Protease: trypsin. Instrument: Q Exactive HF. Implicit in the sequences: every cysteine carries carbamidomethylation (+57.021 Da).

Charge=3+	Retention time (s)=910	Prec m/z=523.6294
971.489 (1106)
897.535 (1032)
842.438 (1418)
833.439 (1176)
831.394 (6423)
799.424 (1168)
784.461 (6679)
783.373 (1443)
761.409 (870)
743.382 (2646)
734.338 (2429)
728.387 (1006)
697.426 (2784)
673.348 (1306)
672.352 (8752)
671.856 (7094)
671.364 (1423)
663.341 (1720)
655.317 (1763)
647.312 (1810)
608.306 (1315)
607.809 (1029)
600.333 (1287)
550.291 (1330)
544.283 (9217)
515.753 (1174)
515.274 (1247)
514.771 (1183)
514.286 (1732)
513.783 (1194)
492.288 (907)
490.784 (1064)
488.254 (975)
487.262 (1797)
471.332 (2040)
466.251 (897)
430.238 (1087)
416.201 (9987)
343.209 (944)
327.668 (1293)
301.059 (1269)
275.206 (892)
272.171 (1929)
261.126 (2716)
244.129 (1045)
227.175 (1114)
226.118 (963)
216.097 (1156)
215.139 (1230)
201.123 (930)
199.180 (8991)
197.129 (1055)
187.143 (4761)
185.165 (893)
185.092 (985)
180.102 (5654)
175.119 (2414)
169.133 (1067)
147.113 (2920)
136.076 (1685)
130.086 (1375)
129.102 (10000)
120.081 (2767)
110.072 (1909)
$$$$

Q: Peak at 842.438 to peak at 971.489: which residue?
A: Gap 129.051: glutamate (E), residue mass 129.043.

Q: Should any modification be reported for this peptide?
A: No, there is none to report.

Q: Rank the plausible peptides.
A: LIKDKEVAQGGSAPR
Reliability: almost certain, 99%

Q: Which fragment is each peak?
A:
169.133 → b3-H2O^2
175.119 → y1
199.180 → a2
216.097 → int(GSA)
227.175 → b2
272.171 → y2
327.668 → y7-H2O^2
343.209 → y3
430.238 → y4
487.262 → y5
544.283 → y6
550.291 → y11^2
607.809 → y12^2
608.306 → y12^2 iso1
655.317 → y7-NH3
663.341 → y13-NH3^2
671.856 → y13^2
672.352 → y13^2 iso1
728.387 → y14^2
743.382 → y8
842.438 → y9
897.535 → b8
971.489 → y10

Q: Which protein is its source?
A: YLP motif-containing protein 1 (A0A7M7IRU7), residues 2732 to 2746; number of other genes with the same peptide: 1.

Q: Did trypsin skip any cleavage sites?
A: Yes; the enzyme missed 2, after K3 and K5.

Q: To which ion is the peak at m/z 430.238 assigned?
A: m/z: 430.238 | Ion: y4 | Description: the last 4 residues (SAPR), charge 1+

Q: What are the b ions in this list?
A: b2 and b8.